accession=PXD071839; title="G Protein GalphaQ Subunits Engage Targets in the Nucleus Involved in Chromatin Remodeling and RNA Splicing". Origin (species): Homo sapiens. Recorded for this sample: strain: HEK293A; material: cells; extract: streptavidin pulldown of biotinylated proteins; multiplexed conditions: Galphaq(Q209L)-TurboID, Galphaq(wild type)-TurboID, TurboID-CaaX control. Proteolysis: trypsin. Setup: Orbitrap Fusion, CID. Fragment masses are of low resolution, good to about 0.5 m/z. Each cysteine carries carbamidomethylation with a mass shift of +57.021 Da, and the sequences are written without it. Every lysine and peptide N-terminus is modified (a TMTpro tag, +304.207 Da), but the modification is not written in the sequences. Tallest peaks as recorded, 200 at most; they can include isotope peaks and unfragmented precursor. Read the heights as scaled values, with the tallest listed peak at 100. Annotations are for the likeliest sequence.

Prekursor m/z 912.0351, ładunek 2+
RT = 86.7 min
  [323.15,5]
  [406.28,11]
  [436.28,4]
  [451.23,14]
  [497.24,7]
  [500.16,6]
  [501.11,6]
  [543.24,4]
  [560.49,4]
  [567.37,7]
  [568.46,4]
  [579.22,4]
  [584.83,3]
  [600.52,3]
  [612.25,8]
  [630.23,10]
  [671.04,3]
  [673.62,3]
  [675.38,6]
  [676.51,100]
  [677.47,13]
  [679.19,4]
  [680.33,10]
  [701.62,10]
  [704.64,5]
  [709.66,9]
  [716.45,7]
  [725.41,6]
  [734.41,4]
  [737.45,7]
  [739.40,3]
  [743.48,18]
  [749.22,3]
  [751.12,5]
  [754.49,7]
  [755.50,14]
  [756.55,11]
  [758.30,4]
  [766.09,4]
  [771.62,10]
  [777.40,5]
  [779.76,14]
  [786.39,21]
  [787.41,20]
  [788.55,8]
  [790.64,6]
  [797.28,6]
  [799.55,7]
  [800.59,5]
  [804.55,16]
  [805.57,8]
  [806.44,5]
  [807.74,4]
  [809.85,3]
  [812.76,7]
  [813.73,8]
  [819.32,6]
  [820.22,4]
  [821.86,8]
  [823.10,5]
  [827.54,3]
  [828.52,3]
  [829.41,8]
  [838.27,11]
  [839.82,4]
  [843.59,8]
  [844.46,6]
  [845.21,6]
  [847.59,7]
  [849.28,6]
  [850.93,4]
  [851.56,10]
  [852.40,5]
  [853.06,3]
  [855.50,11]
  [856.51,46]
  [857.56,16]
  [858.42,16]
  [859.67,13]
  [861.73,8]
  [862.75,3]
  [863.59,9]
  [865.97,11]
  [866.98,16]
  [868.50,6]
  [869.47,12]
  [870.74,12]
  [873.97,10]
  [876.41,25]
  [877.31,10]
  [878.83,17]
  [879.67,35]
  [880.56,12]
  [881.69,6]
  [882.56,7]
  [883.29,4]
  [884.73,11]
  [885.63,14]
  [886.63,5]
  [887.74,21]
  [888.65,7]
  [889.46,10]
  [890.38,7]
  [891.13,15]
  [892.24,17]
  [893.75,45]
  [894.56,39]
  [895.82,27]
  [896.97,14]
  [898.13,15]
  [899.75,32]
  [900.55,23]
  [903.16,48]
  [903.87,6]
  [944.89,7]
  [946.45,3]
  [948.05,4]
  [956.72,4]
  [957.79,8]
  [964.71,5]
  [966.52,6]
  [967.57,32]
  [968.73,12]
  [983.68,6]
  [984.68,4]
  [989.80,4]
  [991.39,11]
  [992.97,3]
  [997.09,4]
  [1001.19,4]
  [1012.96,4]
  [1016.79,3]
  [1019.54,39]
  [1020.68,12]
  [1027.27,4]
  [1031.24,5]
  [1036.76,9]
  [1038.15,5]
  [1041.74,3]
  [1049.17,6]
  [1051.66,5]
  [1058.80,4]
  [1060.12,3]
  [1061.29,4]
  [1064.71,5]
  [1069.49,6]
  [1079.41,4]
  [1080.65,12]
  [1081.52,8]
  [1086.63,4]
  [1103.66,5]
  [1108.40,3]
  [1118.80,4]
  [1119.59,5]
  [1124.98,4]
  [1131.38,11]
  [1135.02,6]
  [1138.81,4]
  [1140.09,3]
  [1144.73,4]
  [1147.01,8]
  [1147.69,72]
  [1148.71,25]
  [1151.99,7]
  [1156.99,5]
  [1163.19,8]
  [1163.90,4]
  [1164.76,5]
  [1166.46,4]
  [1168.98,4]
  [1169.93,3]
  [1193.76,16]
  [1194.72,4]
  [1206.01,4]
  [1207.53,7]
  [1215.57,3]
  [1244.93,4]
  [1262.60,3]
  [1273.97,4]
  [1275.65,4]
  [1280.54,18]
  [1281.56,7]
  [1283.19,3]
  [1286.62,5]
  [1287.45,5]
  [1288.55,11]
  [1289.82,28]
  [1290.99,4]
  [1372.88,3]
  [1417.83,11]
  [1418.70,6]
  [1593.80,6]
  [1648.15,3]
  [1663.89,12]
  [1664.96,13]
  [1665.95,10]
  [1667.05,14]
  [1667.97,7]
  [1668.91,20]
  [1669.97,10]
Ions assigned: 451.23 = y1 +K, 676.51 = y3 +PQ, 804.55 = y4 +Q, 967.57 = y5 +Y, 1080.65 = y6 +L, 1193.76 = y7 +L, 1417.83 = y9 +HS, 709.66 = y9++, 406.28 = b1 +T, 743.48 = b4 +HSL, 856.51 = b5 +L, 1019.54 = b6 +Y, 1147.69 = b7 +Q, 1372.88 = b9 +PQ, 725.41 = b4-H2O, 903.16 = p-H2O++, 677.47 = y3 M+1, 805.57 = y4 M+1, 857.56 = b5 M+1, 968.73 = y5 M+1, 1020.68 = b6 M+1, 1081.52 = y6 M+1, 1148.71 = b7 M+1, 1194.72 = y7 M+1, 1418.70 = y9 M+1
Interpretation: THSLLYQPQK (almost certain, 99%)
Elemental formula: C71[13C]14H137N17[15N]4O22
Calculated mass: 1822.0598 Da
Mass error: -2.3 ppm
Matched intensity: 28%
Backbone bonds with an ion: 7 of 9
Protein: Adhesion G protein-coupled receptor L2 (ADGRL2, O95490)
Position in protein: 1332-1341
Species: Homo sapiens
Observed mass: 1822.056 Da
Residues whose order the peaks leave open: H2-S3, P8-Q9